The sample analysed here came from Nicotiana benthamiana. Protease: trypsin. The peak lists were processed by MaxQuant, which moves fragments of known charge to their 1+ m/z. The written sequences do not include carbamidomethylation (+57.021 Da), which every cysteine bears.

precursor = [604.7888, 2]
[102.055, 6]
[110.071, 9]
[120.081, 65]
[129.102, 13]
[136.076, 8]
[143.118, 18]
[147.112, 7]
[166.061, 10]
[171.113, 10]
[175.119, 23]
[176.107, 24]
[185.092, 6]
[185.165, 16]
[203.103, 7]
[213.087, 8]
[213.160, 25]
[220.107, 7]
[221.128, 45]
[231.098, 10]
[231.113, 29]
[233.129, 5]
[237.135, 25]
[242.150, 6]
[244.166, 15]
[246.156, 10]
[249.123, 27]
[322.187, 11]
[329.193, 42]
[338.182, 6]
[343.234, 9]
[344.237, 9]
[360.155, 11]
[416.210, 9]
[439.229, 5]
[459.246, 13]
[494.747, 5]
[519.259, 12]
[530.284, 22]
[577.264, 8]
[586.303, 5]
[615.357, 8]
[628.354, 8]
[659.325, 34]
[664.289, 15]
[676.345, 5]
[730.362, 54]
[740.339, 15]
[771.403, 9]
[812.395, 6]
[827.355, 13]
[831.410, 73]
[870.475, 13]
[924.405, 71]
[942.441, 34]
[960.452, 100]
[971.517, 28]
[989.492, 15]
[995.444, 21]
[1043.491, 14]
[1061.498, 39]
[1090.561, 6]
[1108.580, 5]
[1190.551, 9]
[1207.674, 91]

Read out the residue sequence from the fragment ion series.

The precursor's neutral mass is 1207.563 Da, given m/z 604.7888 and charge 2+.

Series: y; read from: C-terminus; start: water plus a proton (19.018):
y1 175.119: +156.101 = R
y2 322.187: +147.068 = F
y3 459.246: +137.059 = H
y4 530.284: +71.038 = A
y5 659.325: +129.041 = E
y6 730.362: +71.037 = A
y7 831.410: +101.048 = T
y8 960.452: +129.042 = E
y9 1061.498: +101.046 = T
The gap from the last y ion to the whole peptide (MH+) is 147.07, which corresponds to F

Matched peptide: FTETAEAHFR. Calculated mass: 1207.562 Da.

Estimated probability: 99%
Fragment assignments: 960.452 [y8+]; 831.410 [y7+]; 120.081 [imm F]; 730.362 [y6+]; 221.128 [a2+]; 1061.498 [y9+]; 942.441 [y8-H2O+]; 659.325 [y5+]; 231.113 [b2-H2O+]; 249.123 [b2+]; 175.119 [y1+]; 530.284 [y4+]; 1043.491 [y9-H2O+]; 459.246 [y3+]; 322.187 [y2+]; 360.155 [b3-H2O+]; 231.098 [internal TE]; 416.210 [y7++]; 110.071 [imm H]; 213.087 [internal TE-H2O]; 203.103 [internal TE-CO]; 102.055 [imm E]